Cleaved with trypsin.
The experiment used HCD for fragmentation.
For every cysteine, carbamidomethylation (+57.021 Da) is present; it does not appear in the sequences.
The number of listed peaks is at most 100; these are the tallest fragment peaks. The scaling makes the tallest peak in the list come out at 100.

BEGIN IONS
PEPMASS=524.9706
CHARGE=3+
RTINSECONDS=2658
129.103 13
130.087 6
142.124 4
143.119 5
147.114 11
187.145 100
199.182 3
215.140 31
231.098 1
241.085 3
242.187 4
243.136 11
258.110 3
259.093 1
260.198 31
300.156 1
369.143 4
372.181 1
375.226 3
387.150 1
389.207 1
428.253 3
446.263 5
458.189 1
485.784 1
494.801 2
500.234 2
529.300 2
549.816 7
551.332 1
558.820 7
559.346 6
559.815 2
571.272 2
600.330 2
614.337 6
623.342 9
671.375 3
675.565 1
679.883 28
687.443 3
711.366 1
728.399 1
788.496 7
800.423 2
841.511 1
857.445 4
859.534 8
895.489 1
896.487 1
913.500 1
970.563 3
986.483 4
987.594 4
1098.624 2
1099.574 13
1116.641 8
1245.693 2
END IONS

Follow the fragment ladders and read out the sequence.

At charge 3+, a precursor m/z of 524.9706 gives a neutral mass of 1571.890 Da.

y series from the C-terminal end, starting value H2O + H+ (19.018):
y1 147.114: +128.096 = K
y2 260.198: +113.084 = L/I
y3 375.226: +115.028 = D
y4 446.263: +71.037 = A
y5 559.346: +113.083 = L/I
y6 687.443: +128.097 = K
y7 788.496: +101.053 = T
y8 859.534: +71.038 = A
y9 987.594: +128.060 = Q
y10 1116.641: +129.047 = E
Interval from the last y ion to the full peptide (MH+): 456.26 = residues not identified by this step

What the steps support is <gap 456.26>EQATKLADLK; they leave the rest open. Read L as L or I.

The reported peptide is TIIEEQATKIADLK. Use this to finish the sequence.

The gap of 456.26 is TIIE, calculated 456.258.
Calculated mass 1571.877 Da; observed 1571.890 Da.

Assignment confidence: confident, 99%
Fragment ions: y1-H2O at 129.103, y1-NH3 at 130.087, y1 at 147.114, a2 at 187.145, b2 at 215.140, internal EE-CO at 231.098, internal EE-H2O at 241.085, y2-H2O at 242.187, internal IE at 243.136, internal EQ at 258.110, internal EE at 259.093, y2 at 260.198, internal IAD at 300.156, internal EEQ-H2O at 369.143, internal IEE at 372.181, y3 at 375.226, internal EEQ at 387.150, y4-H2O at 428.253, y4 at 446.263, internal EEQA at 458.189, y9-NH3 2+ at 485.784, y10-H2O 2+ at 549.816, y10 2+ at 558.820, y5 at 559.346, y11-H2O 2+ at 614.337, y11 2+ at 623.342, y12-NH3 2+ at 671.375, y12 2+ at 679.883, y6 at 687.443, y7 at 788.496, y8-H2O at 841.511, y8 at 859.534, y9-NH3 at 970.563, y9 at 987.594, y10-H2O at 1098.624, y10 at 1116.641